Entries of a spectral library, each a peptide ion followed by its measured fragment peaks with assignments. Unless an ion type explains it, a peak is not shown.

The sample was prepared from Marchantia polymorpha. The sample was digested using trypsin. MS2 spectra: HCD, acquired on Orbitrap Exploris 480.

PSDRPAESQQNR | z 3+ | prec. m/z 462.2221
175.12 12 y1
272.13 6 y2-17
359.17 8 SDR internal
417.22 7 y3
528.25 7 y4-17
534.76 8 y9-17^2
543.28 18 y9^2
545.28 5 y4
600.79 10 y10^2
632.31 12 y5
635.30 10 y11-18^2
635.79 14 y11-17^2
644.30 100 y11^2
929.44 21 y8
ID confidence: 99%

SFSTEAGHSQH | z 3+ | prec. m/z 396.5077
120.08 45 immonium F
156.08 27 y1
161.09 13 ST-28 internal
167.09 1 GH-28 internal
171.08 13 ST-18 internal
189.09 9 ST internal
195.09 2 GH internal
203.10 5 TE-28 internal
207.11 100 a2
213.09 2 TE-18 internal
225.10 1 HS internal
231.10 5 TE internal
235.11 7 b2
254.62 3 y4^2
266.12 4 y2-18
267.11 3 y2-17
283.13 3 y5^2
284.14 2 y2
300.12 7 STE-18 internal
318.13 2 STE internal
318.65 6 y6^2
353.16 4 y3-18
371.17 11 y3
374.16 8 y7-18^2
383.17 3 y7^2
410.18 2 GHSQ internal
424.69 2 y8-18^2
433.69 6 y8^2
477.21 5 y9^2
508.23 5 y4
547.23 1 y5-18
565.25 12 y5
618.27 2 y6-18
619.26 1 y6-17
636.28 15 y6
747.32 6 y7-18
765.33 8 y7
866.37 1 y8
ID confidence: 99%

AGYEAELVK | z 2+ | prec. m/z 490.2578
129.07 12 b2
129.10 43 y1-18
130.09 18 y1-17
136.08 100 immonium Y
147.11 31 y1
246.18 10 y2
314.17 11 AEL internal
330.13 9 EAE internal
342.20 11 ELV internal
359.26 7 y3
413.24 9 AELV internal
443.21 6 EAEL internal
470.30 7 y4-18
488.31 6 y4
541.33 7 y5-18
559.34 27 y5
670.38 8 y6-18
688.39 33 y6
851.45 9 y7
908.47 16 y8
ID confidence: 99%

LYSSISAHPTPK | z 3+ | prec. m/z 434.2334
129.10 44 y1-18
130.09 15 y1-17
136.08 100 immonium Y
147.08 9 SS-28 internal
147.11 22 y1
159.08 5 SA internal
173.13 18 SI-28 internal
175.07 9 SS internal
201.12 9 SI internal
223.11 9 YS-28 internal
226.15 7 y2-18
233.09 4 YS-18 internal
244.16 32 y2
249.16 35 a2
251.10 5 YS internal
277.15 6 b2
296.13 5 SAH internal
345.21 5 y3
369.20 6 y7^2
424.26 12 y4-18
425.74 5 y8^2
442.26 18 y4
512.77 5 y10^2
561.31 4 y5-18
579.32 5 y5
650.36 7 y6
719.38 5 y7-18
737.39 36 y7
850.48 11 y8
937.50 6 y9
1024.54 4 y10
ID confidence: 99%

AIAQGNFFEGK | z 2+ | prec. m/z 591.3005
120.08 10 immonium F
129.10 8 y1-18
130.09 4 y1-17
147.11 5 y1
157.13 100 a2
172.07 4 GN internal
185.13 44 b2
186.12 3 y2-18
200.10 12 AQ internal
204.13 21 y2
256.17 7 b3
257.12 2 AQG internal
277.12 2 FE internal
295.14 2 FF internal
300.13 2 QGN internal
315.17 9 y3-18
319.14 7 GNF internal
333.18 12 y3
371.17 1 AQGN internal
454.72 7 y8-18^2
466.21 2 GNFF internal
480.24 17 y4
627.31 10 y5
741.35 4 y6
781.35 2 y7-17
798.38 42 y7
908.42 4 y8-18
909.41 16 y8-17
926.44 7 y8
979.46 2 y9-18
980.44 3 y9-17
997.47 34 y9
ID confidence: 99%